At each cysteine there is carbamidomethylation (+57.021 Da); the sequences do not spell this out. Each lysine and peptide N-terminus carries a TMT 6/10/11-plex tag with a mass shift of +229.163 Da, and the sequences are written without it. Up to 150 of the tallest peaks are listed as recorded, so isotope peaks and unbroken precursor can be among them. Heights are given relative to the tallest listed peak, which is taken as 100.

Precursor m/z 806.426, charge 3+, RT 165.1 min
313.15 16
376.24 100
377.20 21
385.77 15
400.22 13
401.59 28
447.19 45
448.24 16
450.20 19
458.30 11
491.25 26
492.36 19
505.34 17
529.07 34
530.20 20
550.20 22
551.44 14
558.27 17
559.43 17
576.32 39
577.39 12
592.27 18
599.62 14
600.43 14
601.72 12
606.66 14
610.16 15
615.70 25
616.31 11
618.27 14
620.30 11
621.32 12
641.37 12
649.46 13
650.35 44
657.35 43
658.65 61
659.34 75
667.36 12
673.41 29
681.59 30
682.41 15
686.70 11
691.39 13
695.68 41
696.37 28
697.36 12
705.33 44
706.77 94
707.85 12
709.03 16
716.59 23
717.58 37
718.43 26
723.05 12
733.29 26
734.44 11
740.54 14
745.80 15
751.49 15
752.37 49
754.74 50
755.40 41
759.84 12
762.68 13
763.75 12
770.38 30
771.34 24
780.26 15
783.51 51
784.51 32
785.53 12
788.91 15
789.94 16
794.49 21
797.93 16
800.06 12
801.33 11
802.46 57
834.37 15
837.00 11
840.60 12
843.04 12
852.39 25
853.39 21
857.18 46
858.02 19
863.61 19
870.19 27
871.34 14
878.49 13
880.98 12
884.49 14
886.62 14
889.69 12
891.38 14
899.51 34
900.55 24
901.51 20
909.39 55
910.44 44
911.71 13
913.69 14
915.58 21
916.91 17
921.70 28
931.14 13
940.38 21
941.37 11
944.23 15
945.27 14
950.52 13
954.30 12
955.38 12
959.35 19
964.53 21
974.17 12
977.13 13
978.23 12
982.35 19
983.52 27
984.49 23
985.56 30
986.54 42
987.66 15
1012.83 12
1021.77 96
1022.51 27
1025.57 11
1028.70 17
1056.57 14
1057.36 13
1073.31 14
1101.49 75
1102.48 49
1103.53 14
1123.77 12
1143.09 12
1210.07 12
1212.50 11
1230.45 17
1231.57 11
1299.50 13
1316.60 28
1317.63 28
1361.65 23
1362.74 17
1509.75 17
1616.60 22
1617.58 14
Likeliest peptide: AVSAVLESDPYFGFEEAK
Reliability: 0.99
Chemical formula: C106[13C]8H171N21[15N]2O34
Intensity explained: 35%
Species: Homo sapiens
Observed mass: 2416.256 Da
Fragment assignments: 376.24 y1, 377.20 y1 13C, 400.22 b2, 447.19 y2, 448.24 y2 13C, 558.27 b4, 576.32 y3, 577.39 y3 13C, 657.35 b5, 658.65 y9 2+, 681.59 b11 2+, 705.33 y4, 716.59 y10 2+, 754.74 b12 2+, 759.84 y11 2+, 770.38 b6, 783.51 b13 2+, 834.37 y5-H2O, 852.39 y5, 857.18 b14 2+, 880.98 y13 2+, 891.38 y6-H2O, 899.51 b7, 900.55 b7 13C, 909.39 y6, 986.54 b8, 987.66 b8 13C, 1021.77 b17 2+, 1056.57 y7, 1101.49 b9, 1102.48 b9 13C, 1316.60 y9, 1317.63 y9 13C, 1361.65 b11, 1362.74 b11 13C

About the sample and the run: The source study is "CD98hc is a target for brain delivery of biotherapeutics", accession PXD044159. Sample source (organism): Homo sapiens. Cleaved with trypsin. Instrument and fragmentation method: Orbitrap Fusion, CID. Low-resolution MS/MS; allow 0.5 m/z on fragment masses.